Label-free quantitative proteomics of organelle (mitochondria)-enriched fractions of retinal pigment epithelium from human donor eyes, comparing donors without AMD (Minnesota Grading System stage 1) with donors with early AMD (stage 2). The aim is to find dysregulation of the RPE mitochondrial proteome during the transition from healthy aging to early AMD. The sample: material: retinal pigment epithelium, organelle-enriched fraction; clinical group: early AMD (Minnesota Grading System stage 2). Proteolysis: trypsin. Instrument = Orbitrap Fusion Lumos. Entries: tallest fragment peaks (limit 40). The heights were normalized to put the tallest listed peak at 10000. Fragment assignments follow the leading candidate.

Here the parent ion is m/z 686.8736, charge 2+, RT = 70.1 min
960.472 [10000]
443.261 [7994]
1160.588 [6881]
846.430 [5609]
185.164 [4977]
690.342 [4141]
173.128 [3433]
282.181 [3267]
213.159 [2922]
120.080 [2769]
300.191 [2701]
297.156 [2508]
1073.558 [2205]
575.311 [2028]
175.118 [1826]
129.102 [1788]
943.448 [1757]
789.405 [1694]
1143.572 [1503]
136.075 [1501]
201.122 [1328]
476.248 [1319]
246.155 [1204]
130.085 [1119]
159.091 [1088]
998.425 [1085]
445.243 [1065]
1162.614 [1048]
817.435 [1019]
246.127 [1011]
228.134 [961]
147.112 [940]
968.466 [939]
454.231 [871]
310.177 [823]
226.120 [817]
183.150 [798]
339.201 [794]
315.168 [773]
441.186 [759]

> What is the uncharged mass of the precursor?
Mass (neutral) 1371.733 Da, computed as (m/z − 1.00728) × 2.

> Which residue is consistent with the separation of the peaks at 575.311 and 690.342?
The gap comes to 115.031. The residue that fits is aspartate (D), residue mass 115.027.

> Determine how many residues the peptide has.
13 residues long.

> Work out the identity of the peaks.
y1 +R 175.118; y2 +A 246.155; y4 +TE 476.248; y5 +V 575.311; y6 +D 690.342; y7 +V 789.405; y8 +G 846.430; y9 +N 960.472; y10 +I 1073.558; y11 +S 1160.588; b2 +VL 213.159; b3 +S 300.191; y9-NH3 943.448; y11-NH3 1143.572; b3-H2O 282.181; a2 185.164; int(LS-CO) 173.128; int(LS) 201.122; int(IN) 228.134; int(SIN-H2O) 297.156; int(SIN) 315.168

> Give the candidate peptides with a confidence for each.
VLSINGVDVTEAR [almost certain]

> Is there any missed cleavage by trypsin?
There are none.

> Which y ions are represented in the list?
y1, y2, y4, y5, y6, y7, y8, y9, y10 and y11.

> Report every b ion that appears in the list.
b2 and b3.